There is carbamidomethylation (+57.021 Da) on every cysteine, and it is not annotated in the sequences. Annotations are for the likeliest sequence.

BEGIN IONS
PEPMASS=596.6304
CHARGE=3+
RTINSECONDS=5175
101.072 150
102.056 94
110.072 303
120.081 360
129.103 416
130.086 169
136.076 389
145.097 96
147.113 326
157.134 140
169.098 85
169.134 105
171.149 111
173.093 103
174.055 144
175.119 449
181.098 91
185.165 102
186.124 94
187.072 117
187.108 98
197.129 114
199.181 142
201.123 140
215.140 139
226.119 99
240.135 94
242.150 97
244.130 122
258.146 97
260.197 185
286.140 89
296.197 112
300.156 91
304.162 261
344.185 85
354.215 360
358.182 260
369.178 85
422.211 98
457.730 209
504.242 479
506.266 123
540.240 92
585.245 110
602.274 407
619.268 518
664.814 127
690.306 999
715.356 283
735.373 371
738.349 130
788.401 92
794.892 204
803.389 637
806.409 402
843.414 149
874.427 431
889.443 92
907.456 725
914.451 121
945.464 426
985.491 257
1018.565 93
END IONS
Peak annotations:
immonium Q 101.072
immonium E 102.056
y1 175.119
int. AD 187.072
b2-NH3 240.135
int. LQ 242.150
int. IAD 300.156
y2 304.162
b6^2 358.182
b7^2 422.211
b8^2 457.730
y4 504.242
b5-NH3 585.245
b5 602.274
y5 619.268
y6 690.306
b6 715.356
y7 803.389
b7 843.414
y8 874.427
b8 914.451
y9 945.464
b9 985.491
Best hit: KQCANLQAAIADAEQ[Deamidated]R 99%
PTMs: deamidation on Q15
Matched intensity: 48%
Backbone bonds with an ion: 10 of 15
Stretches of unproven order: K1-N5, A13-E14

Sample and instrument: The material is from Homo sapiens. Sample details: material: stimulated saliva; extract: LysC and trypsin digest; method: nano-LC C18 reversed phase, Q Exactive HF, top12 DDA HCD. The protease used was trypsin. Peptides were fragmented with HCD.